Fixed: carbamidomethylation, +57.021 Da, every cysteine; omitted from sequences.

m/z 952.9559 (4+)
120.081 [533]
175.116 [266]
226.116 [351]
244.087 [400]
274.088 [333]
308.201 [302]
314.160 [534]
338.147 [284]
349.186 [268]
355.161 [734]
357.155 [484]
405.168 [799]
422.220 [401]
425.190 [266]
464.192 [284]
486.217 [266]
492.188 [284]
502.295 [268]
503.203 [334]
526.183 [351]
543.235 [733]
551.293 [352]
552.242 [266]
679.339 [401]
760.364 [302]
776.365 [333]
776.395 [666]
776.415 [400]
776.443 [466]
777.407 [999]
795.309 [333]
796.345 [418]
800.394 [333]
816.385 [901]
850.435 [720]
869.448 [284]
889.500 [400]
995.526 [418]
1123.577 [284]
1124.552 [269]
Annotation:
m/z 551.293: y4
m/z 679.339: y5
m/z 776.395: y6
m/z 889.500: y7
m/z 357.155: b3
m/z 543.235: b4
m/z 850.435: b7
m/z 308.201: int PPL
m/z 120.081: Imm-F
Candidates:
* QNNWPPLPSFCPVQPCFFQDISMEIPQEFQK | weak
Observed mass: 3807.794 Da

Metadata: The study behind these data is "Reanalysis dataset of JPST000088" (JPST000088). The sample under study is from Homo sapiens. Digestion was done with trypsin. Acquired on TripleTOF 5600.